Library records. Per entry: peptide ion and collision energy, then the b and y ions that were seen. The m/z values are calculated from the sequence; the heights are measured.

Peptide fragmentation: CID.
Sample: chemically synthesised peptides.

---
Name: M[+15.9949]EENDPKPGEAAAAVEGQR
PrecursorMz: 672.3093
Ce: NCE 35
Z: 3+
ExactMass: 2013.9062
peaks:
  245.124: 1  # y4(2+)
  277.085: 34  # b2
  294.659: 6  # y5(2+)
  303.178: 14  # y2
  330.177: 3  # y6(2+)
  360.199: 140  # y3
  365.696: 12  # y7(2+)
  401.214: 3  # y8(2+)
  406.128: 47  # b3
  430.676: 2  # b7(2+)
  436.733: 5  # y9(2+)
  479.203: 8  # b8(2+)
  489.242: 223  # y4
  501.254: 2  # y10(2+)
  520.171: 31  # b4
  572.235: 31  # b10(2+)
  578.291: 123  # y12(2+)
  588.310: 290  # y5
  607.753: 61  # b11(2+)
  635.198: 445  # b5
  642.339: 21  # y13(2+)
  643.272: 174  # b12(2+)
  659.347: 247  # y6
  678.790: 48  # b13(2+)
  690.865: 999  # y14(2+)
  714.309: 273  # b14(2+)
  730.384: 189  # y7
  732.250: 23  # b6
  748.379: 39  # y15(2+)
  763.843: 153  # b15(2+)
  801.421: 73  # y8
  805.400: 112  # y16(2+)
  828.365: 174  # b16(2+)
  856.875: 25  # b17(2+)
  860.345: 52  # b7
  869.921: 165  # y17(2+)
  872.458: 36  # y9
  934.443: 28  # y18(2+)
  957.398: 2  # b8
  1001.501: 4  # y10
  1014.420: 3  # b9
  1058.522: 4  # y11
  1143.462: 9  # b10
  1155.575: 51  # y12
  1214.499: 8  # b11
  1285.536: 11  # b12
  1356.574: 4  # b13
  1380.723: 1  # y14
  1427.611: 2  # b14
  1526.679: 1  # b15

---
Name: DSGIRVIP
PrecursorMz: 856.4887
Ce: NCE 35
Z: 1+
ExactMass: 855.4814
peaks:
  260.088: 1  # b3
  328.223: 2  # y3
  373.172: 7  # b4
  484.324: 7  # y4
  529.273: 53  # b5
  597.408: 5  # y5
  628.341: 49  # b6
  654.430: 13  # y6
  741.425: 999  # b7
  741.462: 999  # y7

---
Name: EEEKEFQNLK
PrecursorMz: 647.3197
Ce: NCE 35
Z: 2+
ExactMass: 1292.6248
peaks:
  259.092: 67  # b2
  260.197: 97  # y2
  374.240: 225  # y3
  388.135: 56  # b3
  453.756: 333  # y7(2+)
  502.298: 144  # y4
  516.230: 60  # b4
  517.725: 33  # b8(2+)
  518.277: 999  # y8(2+)
  582.798: 168  # y9(2+)
  649.367: 10  # y5
  778.409: 815  # y6
  792.341: 61  # b6
  906.504: 335  # y7
  920.400: 61  # b7
  1034.443: 68  # b8
  1035.547: 176  # y8
  1147.527: 159  # b9
  1164.589: 3  # y9

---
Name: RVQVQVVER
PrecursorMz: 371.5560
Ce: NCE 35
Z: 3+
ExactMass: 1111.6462
peaks:
  175.119: 54  # y1
  192.621: 27  # b3(2+)
  202.119: 100  # y3(2+)
  242.156: 145  # b4(2+)
  251.653: 125  # y4(2+)
  256.177: 32  # b2
  304.162: 149  # y2
  306.185: 899  # b5(2+)
  315.682: 151  # y5(2+)
  355.719: 458  # b6(2+)
  365.216: 110  # y6(2+)
  384.235: 420  # b3
  403.230: 690  # y3
  405.253: 169  # b7(2+)
  429.246: 21  # y7(2+)
  469.775: 31  # b8(2+)
  478.780: 17  # y8(2+)
  483.304: 335  # b4
  502.298: 999  # y4
  611.362: 285  # b5
  630.357: 98  # y5
  710.431: 70  # b6
  729.425: 10  # y6

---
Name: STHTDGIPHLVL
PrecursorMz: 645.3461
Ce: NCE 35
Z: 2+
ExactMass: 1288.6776
peaks:
  189.087: 1  # b2
  231.170: 6  # y2
  300.125: 7  # b6(2+)
  326.146: 8  # b3
  344.254: 27  # y3
  346.229: 4  # y6(2+)
  405.193: 2  # b8(2+)
  427.194: 12  # b4
  432.253: 1  # y8(2+)
  473.723: 138  # b9(2+)
  481.313: 8  # y4
  530.265: 264  # b10(2+)
  542.221: 47  # b5
  551.306: 88  # y10(2+)
  578.366: 187  # y5
  579.799: 999  # b11(2+)
  599.242: 15  # b6
  601.830: 31  # y11(2+)
  691.450: 7  # y6
  712.326: 92  # b7
  748.472: 20  # y7
  809.379: 7  # b8
  863.499: 18  # y8
  946.438: 72  # b9
  964.546: 23  # y9
  1059.522: 17  # b10
  1101.605: 4  # y10
  1158.590: 5  # b11